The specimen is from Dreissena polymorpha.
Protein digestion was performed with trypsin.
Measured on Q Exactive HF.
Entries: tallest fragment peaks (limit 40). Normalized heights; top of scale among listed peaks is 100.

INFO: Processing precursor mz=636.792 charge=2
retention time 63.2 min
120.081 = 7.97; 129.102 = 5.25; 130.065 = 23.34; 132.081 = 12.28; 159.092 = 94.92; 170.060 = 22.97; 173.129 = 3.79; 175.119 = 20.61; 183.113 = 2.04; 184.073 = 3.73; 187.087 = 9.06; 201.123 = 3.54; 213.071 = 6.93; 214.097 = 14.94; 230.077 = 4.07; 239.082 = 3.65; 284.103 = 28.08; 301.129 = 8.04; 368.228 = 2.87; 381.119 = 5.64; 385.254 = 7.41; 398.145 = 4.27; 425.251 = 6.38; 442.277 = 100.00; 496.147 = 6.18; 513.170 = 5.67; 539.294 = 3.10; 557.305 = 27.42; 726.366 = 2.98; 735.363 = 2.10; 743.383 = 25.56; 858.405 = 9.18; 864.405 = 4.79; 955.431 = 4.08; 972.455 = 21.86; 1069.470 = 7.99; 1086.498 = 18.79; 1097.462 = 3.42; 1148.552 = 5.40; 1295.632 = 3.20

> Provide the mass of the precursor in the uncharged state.
1271.569 Da. Working: subtract the proton mass 1.00728 from the m/z, then multiply by 2.

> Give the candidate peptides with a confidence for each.
WNNDWDGPLR (0.99)

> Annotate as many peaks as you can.
m/z 442.277: y4
m/z 159.092: imm(W)
m/z 284.103: b2-17
m/z 557.305: y5
m/z 743.383: y6
m/z 972.455: y8
m/z 175.119: y1
m/z 1086.498: y9
m/z 858.405: y7
m/z 301.129: b2
m/z 1069.470: y9-17
m/z 385.254: y3
m/z 425.251: y4-17
m/z 513.170: b4-17
m/z 398.145: b3-17
m/z 955.431: y8-17
m/z 230.077: internal ND
m/z 539.294: y5-18
m/z 368.228: y3-17